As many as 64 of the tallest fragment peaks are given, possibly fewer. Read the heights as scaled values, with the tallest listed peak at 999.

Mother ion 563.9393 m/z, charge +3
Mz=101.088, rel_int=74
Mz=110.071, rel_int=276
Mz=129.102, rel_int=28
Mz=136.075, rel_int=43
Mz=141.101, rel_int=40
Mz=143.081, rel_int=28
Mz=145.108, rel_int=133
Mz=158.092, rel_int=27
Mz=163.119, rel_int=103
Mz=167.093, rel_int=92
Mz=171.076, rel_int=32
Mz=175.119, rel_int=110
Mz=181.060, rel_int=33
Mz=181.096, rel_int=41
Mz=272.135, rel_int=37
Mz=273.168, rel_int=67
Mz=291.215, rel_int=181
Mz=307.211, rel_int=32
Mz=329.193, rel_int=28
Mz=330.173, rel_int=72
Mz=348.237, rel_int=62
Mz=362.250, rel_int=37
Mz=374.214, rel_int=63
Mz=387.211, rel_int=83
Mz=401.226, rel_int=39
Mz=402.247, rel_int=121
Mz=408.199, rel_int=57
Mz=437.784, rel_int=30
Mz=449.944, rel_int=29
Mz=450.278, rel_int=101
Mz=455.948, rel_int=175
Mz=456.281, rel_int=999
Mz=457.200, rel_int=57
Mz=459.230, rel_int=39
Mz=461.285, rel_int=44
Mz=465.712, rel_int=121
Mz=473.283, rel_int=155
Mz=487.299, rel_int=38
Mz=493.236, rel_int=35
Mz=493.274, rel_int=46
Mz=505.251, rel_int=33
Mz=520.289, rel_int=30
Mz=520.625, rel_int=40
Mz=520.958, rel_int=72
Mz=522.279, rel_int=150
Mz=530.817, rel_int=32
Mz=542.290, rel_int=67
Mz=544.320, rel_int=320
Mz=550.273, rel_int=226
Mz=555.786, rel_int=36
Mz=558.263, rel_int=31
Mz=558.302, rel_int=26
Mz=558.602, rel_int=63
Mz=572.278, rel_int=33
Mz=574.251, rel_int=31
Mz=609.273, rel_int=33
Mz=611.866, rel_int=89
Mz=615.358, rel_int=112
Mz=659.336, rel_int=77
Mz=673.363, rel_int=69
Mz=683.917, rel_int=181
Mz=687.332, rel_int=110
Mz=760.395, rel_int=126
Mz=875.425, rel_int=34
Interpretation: [iTRAQ4plex]-QNYHQDSEAAINR [very high]
PTMs: an iTRAQ 4-plex tag on the N-terminus
Formula: C67[13C]3H108N23[15N]O25
Theoretical neutral mass: 1688.7988 Da
Matched intensity: 44%
Cleavages seen: 11 of 12
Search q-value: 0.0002
Source protein: Ferritin heavy chain (FTH1, P02794)
Taxon: Homo sapiens
Order not fixed by the main ion series: I11-N12
Fragment annotation: imm H = 110.071, imm Y = 136.075, whole tag = 145.108, y(1)-NH3 = 158.092, y(1) = 175.119, y(2)-NH3 = 272.135, b(1) = 273.168, b(2) = 387.211, y(3) = 402.247, b(5)²⁺ = 408.199, b(6)-NH3²⁺ = 457.200, b(6)²⁺ = 465.712, y(4) = 473.283, y(9)-H2O²⁺ = 493.236, a(3) = 522.279, y(5) = 544.320, b(3) = 550.273, precursor-NH3³⁺ = 558.263, precursor-NH3³⁺ 13C = 558.602, b(9)²⁺ = 609.273, a(4) = 659.336, y(6) = 673.363, b(4) = 687.332, y(7) = 760.395, y(8) = 875.425

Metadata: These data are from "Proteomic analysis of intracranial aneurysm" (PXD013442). Source organism: Homo sapiens. The proteins were cleaved with trypsin. Instrument: LTQ Orbitrap (fragmentation by HCD).